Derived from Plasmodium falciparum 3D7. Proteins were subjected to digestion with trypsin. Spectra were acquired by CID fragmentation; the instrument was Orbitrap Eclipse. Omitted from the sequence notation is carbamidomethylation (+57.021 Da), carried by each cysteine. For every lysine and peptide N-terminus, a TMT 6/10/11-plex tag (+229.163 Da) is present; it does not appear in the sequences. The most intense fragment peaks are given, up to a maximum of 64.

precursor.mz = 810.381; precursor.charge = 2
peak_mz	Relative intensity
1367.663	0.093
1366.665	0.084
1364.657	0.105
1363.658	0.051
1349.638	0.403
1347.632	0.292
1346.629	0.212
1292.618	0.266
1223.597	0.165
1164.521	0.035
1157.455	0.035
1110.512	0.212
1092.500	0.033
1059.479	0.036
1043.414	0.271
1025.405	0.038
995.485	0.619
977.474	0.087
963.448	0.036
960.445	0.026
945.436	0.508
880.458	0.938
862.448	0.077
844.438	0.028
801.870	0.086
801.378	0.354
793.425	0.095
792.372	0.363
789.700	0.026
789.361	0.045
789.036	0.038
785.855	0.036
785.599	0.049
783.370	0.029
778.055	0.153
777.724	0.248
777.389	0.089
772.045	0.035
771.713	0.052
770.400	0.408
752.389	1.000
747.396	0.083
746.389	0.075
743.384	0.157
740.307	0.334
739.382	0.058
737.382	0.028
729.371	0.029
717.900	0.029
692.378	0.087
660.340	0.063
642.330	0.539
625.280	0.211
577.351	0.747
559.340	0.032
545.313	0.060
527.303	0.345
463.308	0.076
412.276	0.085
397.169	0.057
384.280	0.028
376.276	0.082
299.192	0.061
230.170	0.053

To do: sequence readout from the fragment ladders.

Neutral precursor mass: 1618.747 Da, from m/z 810.381 at charge 2+.

y series read C-terminus first; origin at water plus a proton (19.018):
y1 376.276: +357.258 = K(+229.16)
y2 463.308: +87.032 = S
y3 577.351: +114.043 = N
y4 692.378: +115.027 = D
y5 793.425: +101.047 = T
y6 880.458: +87.033 = S
y7 995.485: +115.027 = D
y8 1110.512: +115.027 = D
y9 1223.597: +113.085 = L/I
How far from the last y ion to MH+? 396.16 = S(+79.97) with the terminal +229.16

With a proton (1.007) as the starting point, the b ladder from the N-terminus reads:
b1 397.169: +396.162 = S(+79.97) with the terminal +229.16
b3 625.280: +228.111 = a mass that would fit D + L/I, or E + V, or M + P
b4 740.307: +115.027 = D
b? 1043.414: +303.107 = a gap of unknown composition
b? 1157.455: +114.041 = N
Final b -> MH+ less water: 444.29 = a mass that would fit K(+229.16) + S

Matched peptide: S[Phospho]IDDSTDNSK. Calculated mass: 1618.749 Da. These steps cannot tell L from I.

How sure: very strong, 99%
Fragment ions:
- 376.28: y1
- 463.31: y2
- 577.35: y3
- 692.38: y4
- 793.43: y5
- 880.46: y6
- 995.49: y7
- 1110.51: y8
- 1223.60: y9
- 397.17: b1
- 625.28: b3
- 740.31: b4
- 1043.41: b7
- 1157.46: b8
- 559.34: y3-H2O
- 862.45: y6-H2O
- 977.47: y7-H2O
- 1092.50: y8-H2O
- 412.28: b2-H3PO4
- 527.30: b3-H3PO4
- 642.33: b4-H3PO4
- 945.44: b7-H3PO4
- 1025.41: b7-H2O
- 1059.48: b8-H3PO4
- 801.38: precursor-H2O²⁺
- 801.87: precursor-NH3²⁺
- 230.17: cleaved tag